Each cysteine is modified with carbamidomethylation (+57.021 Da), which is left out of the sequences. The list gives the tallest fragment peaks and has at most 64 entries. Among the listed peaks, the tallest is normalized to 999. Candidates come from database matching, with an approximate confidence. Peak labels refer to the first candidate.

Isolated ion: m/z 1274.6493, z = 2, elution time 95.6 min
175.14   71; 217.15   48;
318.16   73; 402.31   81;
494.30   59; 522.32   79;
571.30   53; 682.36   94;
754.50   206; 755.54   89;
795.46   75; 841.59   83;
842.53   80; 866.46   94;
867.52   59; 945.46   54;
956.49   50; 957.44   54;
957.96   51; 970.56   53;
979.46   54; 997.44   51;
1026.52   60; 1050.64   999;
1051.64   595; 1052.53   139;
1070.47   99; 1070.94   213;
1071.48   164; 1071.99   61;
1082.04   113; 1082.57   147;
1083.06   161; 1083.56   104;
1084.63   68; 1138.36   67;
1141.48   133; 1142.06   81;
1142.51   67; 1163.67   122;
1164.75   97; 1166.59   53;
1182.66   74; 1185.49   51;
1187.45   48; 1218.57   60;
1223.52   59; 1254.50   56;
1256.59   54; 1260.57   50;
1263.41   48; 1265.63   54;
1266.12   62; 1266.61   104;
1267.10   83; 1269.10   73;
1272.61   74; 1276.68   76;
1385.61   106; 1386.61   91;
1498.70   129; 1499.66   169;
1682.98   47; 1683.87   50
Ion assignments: y1 +R at 175.14, y6 at 754.50, y9 +PAQ at 1050.64, y10 +I at 1163.67, y11 +L at 1276.68, y14 +CDM at 1682.98, y18++ at 1082.57, b5 at 522.32, b6 +C at 682.36, b7 +L at 795.46, b8 +A at 866.46, b9 +C at 1026.52, b10 +D at 1141.48, b11 +M at 1272.61, b12 +L at 1385.61, b13 +I at 1498.70, b11-H2O at 1254.50, a5 at 494.30, precursor-H2O++ at 1265.63, precursor-NH3++ at 1266.61, y6 iso1 at 755.54, b8 iso1 at 867.52, y9 iso1 at 1051.64, y10 iso1 at 1164.75, b12 iso1 at 1386.61, y14 iso1 at 1683.87
Suggested sequence: IEAAHCLACDMLIPAQPQLLQR 0.99
PTMs: only the fixed ones; Elemental formula: C109H182N32O32S3; Error: +3.2 ppm; Backbone bonds with an ion: 12 of 21; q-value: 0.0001; Source protein: A-kinase anchor protein 8 (AKAP8, O43823); Protein positions: 476-497; Taxon: Homo sapiens; Observed mass: 2547.284 Da; Order taken from the database: I1-A4, P14-Q16, P17-Q21

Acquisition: The origin of the sample is Homo sapiens. The peptides come from proteins digested with trypsin. How were the spectra acquired? On Orbitrap Fusion Lumos, using HCD. Fragment tolerance: 0.5 m/z.